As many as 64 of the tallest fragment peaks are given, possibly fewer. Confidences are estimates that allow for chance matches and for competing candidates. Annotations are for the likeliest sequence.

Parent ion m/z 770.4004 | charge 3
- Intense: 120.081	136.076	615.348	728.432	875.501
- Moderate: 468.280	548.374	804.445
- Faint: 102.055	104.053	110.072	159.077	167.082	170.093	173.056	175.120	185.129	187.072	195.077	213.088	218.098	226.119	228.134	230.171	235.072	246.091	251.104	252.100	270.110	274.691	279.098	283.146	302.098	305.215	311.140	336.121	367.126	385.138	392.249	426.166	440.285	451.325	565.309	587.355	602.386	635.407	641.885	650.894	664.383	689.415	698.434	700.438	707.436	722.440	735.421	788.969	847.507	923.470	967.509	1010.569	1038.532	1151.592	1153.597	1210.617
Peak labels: {"imm M": 104.053, "imm F": 120.081, "imm Y": 136.076, "y2^2+": 274.691, "whole tag": 305.215, "b1": 392.249, "y1": 451.325, "y2": 548.374, "b3": 602.386, "y3": 635.407, "b4": 689.415, "y4": 722.440, "b5": 804.445, "b6": 967.509}
Candidate sequences:
1. (+304.21)-SPLSDYMNLDFSSPK(+304.21) [90%]
Formula: C91[13C]14H163N19[15N]4O32S
Share of listed intensity explained: 35%
Bonds covered: 9 of 14
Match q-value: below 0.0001
Taxon: Mus musculus
Order not fixed by the main ion series: P2-L3, M7-F11

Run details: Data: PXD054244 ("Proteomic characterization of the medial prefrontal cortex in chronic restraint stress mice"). Species sampled: Mus musculus. Conditions of this sample: material: medial prefrontal cortex. The peptides come from proteins digested with trypsin. Tandem mass spectra were obtained on Orbitrap Fusion Lumos.